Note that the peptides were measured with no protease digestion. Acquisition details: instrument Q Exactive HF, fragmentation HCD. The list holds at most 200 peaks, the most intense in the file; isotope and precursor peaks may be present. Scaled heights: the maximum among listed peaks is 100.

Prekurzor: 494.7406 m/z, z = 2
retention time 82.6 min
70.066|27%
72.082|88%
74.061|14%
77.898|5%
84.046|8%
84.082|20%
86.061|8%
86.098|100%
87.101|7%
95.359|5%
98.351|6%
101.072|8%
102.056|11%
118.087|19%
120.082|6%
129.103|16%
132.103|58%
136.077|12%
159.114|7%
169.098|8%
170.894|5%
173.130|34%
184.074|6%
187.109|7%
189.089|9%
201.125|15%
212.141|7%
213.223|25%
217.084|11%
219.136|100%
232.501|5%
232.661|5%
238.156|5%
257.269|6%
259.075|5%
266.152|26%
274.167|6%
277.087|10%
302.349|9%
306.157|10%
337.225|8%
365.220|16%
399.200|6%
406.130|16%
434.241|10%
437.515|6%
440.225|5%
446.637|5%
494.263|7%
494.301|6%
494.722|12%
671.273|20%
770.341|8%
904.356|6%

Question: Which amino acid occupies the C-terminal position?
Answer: L/I (leucine or isoleucine).

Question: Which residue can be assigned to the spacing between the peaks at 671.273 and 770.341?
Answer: The spacing comes out at 99.068. That corresponds to valine (V), residue mass 99.068.

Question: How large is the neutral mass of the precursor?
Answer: M = (m/z − 1.00728) × 2 = 987.467 Da.

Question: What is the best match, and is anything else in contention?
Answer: M(+15.99)EEPPAVSL - near certain

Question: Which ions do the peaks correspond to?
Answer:
86.098 → immonium L/I
219.136 → y2
72.082 → immonium V
132.103 → y1
70.066 → immonium P
266.152 → PPA internal
671.273 → b6
365.220 → PPAV internal
406.130 → b3
201.125 → y2-H2O
102.056 → immonium E
277.087 → b2
169.098 → PA internal
84.046 → immonium E-H2O
770.341 → b7
187.109 → VS internal
87.101 → immonium L/I isotope
159.114 → VS-CO internal
259.075 → b2-H2O

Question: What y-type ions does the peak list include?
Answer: y1 and y2.

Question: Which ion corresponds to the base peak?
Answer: Peak m/z 86.098 -> immonium L/I: the immonium ion of leucine or isoleucine.